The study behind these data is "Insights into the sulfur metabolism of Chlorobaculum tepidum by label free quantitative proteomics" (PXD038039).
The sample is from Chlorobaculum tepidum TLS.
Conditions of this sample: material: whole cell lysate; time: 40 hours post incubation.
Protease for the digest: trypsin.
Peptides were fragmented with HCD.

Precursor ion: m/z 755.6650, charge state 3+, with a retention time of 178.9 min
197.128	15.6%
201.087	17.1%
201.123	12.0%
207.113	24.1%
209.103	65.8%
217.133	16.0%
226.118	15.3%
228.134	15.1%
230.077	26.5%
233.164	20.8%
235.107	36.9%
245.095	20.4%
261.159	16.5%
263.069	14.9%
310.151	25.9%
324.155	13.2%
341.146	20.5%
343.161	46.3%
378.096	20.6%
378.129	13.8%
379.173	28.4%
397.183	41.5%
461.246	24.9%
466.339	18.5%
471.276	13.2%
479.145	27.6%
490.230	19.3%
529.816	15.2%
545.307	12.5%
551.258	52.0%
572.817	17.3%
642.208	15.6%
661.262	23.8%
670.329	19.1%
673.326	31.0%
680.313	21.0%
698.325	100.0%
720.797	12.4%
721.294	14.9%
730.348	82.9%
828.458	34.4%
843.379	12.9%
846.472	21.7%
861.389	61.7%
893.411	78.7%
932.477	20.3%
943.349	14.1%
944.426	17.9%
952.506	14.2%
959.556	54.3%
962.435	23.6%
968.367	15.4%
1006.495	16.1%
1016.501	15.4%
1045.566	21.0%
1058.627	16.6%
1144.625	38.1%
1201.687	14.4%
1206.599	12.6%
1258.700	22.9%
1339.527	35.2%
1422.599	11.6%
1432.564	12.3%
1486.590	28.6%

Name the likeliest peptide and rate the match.
HATSPGFYTM[Oxidation]DDFLNDLFSA
Reliability: 0.99

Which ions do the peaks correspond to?
209.103  b_2
310.151  b_3
324.155  y_3
343.161  internal-LND
378.096  internal-M[Oxidation]DD
378.129  internal-DDF
379.173  b_4-H2O
397.183  b_4
479.145  internal-TM[Oxidation]DD
490.230  internal-DFLN
551.258  b_6
661.262  b_12-H2O^2+
670.329  a_7
680.313  b_7-H2O
698.325  b_7
843.379  b_8-H2O
861.389  b_8
944.426  b_9-H2O
962.435  b_9
1339.527  b_12
1422.599  b_13-CH4SO
1486.590  b_13

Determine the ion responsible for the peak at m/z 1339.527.
That peak, m/z 1339.527, is b_12: the first 12 residues (HATSPGFYTMDD), charge 1+.